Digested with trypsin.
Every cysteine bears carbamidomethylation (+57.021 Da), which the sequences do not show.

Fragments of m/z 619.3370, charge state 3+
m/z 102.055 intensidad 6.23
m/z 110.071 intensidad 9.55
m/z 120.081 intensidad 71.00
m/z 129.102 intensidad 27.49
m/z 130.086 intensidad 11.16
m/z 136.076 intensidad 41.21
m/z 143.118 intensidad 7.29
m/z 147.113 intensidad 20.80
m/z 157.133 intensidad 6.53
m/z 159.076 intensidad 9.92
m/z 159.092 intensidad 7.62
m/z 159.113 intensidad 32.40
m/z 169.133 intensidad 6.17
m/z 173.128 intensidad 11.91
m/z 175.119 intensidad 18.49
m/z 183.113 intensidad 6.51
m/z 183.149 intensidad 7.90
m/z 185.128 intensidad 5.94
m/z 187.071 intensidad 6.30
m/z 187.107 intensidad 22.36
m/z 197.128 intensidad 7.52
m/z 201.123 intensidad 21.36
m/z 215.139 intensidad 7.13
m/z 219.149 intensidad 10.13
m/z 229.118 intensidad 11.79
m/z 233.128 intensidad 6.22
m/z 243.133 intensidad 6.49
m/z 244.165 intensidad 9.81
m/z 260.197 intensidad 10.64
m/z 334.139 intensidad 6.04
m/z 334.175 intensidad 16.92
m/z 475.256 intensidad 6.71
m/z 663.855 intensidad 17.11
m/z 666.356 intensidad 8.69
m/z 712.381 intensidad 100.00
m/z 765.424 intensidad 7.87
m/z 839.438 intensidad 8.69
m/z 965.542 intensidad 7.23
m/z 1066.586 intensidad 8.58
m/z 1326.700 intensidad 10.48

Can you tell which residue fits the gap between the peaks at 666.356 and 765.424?
The residue matching the gap of 99.068 is valine (V), residue mass 99.068.

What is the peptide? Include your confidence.
SVFVPPYTSLVEAYKR
Estimated confidence: 99%

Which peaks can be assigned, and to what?
102.055 Imm-E | 120.081 Imm-F | 136.076 Imm-Y | 159.113 a2 | 169.133 int VP-CO | 173.128 int SL-CO | 175.119 y1 | 183.113 int SL-H2O | 187.107 b2 | 197.128 int VP | 201.123 int SL | 229.118 int VE | 334.175 b3 | 663.855 y11 2+ | 666.356 y5 | 712.381 y12 2+ | 765.424 y6 | 965.542 y8 | 1066.586 y9 | 1326.700 y11

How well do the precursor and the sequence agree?
Against the calculated m/z of 619.3366, the error is +0.6 ppm.

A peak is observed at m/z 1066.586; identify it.
The annotation at m/z 1066.586 is y9, which stands for the last 9 residues (TSLVEAYKR), charge 1+.